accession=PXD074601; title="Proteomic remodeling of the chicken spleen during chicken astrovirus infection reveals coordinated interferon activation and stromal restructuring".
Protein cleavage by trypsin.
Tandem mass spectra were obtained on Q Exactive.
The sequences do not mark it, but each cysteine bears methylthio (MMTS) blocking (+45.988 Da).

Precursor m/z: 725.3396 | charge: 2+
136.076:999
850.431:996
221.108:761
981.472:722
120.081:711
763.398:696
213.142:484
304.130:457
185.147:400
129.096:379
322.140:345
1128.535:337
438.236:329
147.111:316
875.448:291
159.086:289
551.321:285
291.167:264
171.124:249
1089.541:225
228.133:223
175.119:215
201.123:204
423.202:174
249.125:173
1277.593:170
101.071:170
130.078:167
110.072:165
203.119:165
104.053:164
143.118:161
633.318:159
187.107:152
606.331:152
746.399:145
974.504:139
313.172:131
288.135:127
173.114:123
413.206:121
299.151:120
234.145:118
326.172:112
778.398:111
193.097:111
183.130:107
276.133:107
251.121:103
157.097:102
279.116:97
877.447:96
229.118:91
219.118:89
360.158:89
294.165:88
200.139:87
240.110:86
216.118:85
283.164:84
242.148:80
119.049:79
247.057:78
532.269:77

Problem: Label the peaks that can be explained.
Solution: y1 at 147.111, y2 at 234.145, y3 at 291.167, y4 at 438.236, y5 at 551.321, y7 at 763.398, y8 at 850.431, y9 at 981.472, y10 at 1128.535, b3 at 322.140, b3-H2O at 304.130, a2 at 193.097, internal DL-CO at 201.123, internal DL at 229.118, internal TF at 249.125, internal FM-CO at 251.121, internal FM at 279.116, internal PDL at 326.172, internal SPDL at 413.206, imm M at 104.053, imm F at 120.081, imm Y at 136.076

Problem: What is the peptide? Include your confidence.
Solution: YGTFMSPDLFGSK (near certain, 99%)
Further peaks fit a co-eluting peptide: VAGMDVELTVEER, charge 2, m/z 724.35; its peaks: y1 at 175.119, b3 at 228.133, y5 at 633.318, y7 at 875.448, y9 at 1089.541